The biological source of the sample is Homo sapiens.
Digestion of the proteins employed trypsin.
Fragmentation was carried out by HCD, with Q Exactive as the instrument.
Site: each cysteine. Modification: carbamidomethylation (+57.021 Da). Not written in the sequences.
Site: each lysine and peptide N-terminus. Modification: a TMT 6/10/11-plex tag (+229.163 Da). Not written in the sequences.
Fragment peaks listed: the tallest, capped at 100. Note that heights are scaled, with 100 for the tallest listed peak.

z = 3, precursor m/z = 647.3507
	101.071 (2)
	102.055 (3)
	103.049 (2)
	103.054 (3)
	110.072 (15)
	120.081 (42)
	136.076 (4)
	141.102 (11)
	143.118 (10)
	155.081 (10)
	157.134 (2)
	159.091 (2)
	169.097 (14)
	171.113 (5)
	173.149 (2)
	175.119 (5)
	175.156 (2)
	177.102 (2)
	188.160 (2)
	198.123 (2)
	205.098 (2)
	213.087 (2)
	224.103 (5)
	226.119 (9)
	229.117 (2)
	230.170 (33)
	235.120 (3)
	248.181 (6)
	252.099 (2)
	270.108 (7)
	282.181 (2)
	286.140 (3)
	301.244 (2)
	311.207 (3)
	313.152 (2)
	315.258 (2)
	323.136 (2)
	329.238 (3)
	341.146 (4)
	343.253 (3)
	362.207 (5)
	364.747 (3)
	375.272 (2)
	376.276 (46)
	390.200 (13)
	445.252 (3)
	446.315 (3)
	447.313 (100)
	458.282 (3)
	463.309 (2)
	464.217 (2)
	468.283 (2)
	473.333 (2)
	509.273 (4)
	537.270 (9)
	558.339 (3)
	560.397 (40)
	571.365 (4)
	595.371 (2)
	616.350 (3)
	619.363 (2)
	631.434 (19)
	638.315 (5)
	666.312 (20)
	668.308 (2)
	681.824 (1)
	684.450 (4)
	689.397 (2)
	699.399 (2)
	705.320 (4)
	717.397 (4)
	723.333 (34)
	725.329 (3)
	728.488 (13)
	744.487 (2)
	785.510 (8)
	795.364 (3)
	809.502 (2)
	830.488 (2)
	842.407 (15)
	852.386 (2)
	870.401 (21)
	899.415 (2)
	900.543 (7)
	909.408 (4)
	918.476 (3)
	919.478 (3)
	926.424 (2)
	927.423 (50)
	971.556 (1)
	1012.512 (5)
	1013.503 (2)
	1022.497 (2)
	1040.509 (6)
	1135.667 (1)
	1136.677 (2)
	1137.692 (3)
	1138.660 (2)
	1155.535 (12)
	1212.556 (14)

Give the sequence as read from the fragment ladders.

The precursor at m/z 647.3507 with charge 3+ has a neutral mass of 1939.030 Da.

Beginning at water plus a proton (19.018), read the y ions from the C-terminus:
y1 376.276: +357.258 = K(+229.16)
y2 447.313: +71.037 = A
y3 560.397: +113.084 = L/I
y4 631.434: +71.037 = A
y5 728.488: +97.054 = P
y6 785.510: +57.022 = G
y7 900.543: +115.033 = D
MH+ minus the last y ion: 1039.49 = an unassigned stretch

b series read N-terminus first; origin at a proton (1.007):
b1 390.200: +389.193 = C(+57.02) with the terminal +229.16
b2 537.270: +147.070 = F
b3 666.312: +129.042 = E
b4 723.333: +57.021 = G
b5 870.401: +147.068 = F
b6 927.423: +57.022 = G
b7 1040.509: +113.086 = L/I
b8 1155.535: +115.026 = D
b9 1212.556: +57.021 = G

CFEGFGIDGPAIAK is the matched peptide, and its calculated mass is 1939.028 Da. The ladders do not distinguish L from I.

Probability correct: 0.99
Peaks accounted for: imm(E) = 102.06, imm(F) = 120.08, int PA-CO = 141.10, int GI-CO = 143.12, int GP = 155.08, int PA = 169.10, int GI = 171.11, int GF-CO = 177.10, int GF = 205.10, int GPA = 226.12, int ID = 229.12, tag ion = 230.17, int DGP = 270.11, int PAI = 282.18, int GID = 286.14, int DGPA = 341.15, a1 = 362.21, y5^2 = 364.75, y1 = 376.28, b1 = 390.20, y2 = 447.31, a2 = 509.27, b2 = 537.27, y3 = 560.40, y4 = 631.43, a3 = 638.32, b3 = 666.31, b4-H2O = 705.32, b4 = 723.33, y5 = 728.49, y6 = 785.51, a5 = 842.41, b5-H2O = 852.39, b5 = 870.40, y7 = 900.54, b6-H2O = 909.41, b6 = 927.42, a7 = 1012.51, b7-H2O = 1022.50, b7 = 1040.51, b8 = 1155.54, b9 = 1212.56